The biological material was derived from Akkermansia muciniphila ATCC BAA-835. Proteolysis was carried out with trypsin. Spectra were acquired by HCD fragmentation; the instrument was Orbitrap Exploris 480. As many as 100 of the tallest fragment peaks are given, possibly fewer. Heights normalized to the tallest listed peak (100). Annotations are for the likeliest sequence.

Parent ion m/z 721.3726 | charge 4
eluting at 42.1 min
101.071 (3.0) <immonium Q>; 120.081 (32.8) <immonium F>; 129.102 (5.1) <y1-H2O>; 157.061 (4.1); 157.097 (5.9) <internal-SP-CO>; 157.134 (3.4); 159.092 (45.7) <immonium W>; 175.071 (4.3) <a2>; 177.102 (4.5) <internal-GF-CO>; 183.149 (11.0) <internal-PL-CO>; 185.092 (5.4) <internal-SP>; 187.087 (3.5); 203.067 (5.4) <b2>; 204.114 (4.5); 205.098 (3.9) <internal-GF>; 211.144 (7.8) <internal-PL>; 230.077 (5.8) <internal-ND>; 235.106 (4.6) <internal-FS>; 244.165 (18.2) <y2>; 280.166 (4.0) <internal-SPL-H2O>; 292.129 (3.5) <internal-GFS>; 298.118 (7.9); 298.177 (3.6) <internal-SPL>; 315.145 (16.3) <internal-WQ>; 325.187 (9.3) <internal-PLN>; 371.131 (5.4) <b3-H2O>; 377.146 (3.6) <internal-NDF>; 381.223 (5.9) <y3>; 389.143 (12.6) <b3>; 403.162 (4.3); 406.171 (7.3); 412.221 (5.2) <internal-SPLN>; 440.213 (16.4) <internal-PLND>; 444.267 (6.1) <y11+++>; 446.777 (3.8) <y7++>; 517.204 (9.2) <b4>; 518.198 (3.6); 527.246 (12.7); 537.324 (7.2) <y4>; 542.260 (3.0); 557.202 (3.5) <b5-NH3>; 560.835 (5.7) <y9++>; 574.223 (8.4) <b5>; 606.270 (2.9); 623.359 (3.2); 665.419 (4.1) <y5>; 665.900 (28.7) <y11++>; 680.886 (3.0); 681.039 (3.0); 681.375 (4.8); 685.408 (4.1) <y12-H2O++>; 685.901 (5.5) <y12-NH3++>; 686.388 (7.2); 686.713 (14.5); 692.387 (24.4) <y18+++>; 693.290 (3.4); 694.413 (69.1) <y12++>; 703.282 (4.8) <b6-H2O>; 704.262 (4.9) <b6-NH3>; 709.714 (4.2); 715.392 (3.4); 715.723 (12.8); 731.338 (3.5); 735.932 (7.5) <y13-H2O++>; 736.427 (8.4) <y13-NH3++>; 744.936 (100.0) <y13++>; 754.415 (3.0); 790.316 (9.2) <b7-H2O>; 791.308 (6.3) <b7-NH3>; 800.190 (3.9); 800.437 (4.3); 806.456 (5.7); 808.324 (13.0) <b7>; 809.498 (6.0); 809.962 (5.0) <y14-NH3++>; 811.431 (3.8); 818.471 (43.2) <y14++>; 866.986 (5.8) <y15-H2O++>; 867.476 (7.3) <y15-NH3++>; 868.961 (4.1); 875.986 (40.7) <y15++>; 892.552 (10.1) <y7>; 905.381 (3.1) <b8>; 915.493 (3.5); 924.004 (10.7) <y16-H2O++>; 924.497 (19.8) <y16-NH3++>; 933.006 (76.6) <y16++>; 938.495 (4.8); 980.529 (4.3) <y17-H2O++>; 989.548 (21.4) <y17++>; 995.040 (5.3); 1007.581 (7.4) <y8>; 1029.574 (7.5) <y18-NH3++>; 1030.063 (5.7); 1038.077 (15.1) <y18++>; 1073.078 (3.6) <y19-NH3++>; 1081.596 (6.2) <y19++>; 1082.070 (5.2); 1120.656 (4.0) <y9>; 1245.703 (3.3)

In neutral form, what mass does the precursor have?
Take the m/z, subtract 1.00728, multiply what remains by 4, and you get 2881.461 Da.

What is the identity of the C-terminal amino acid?
Lysine, i.e. K.

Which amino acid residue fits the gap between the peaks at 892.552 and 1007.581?
The observed gap, 115.029, agrees with the residue mass of aspartate (D), 115.027.

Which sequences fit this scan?
SDWQGFSPLNDFTGPLLDNLKRHPK (confident)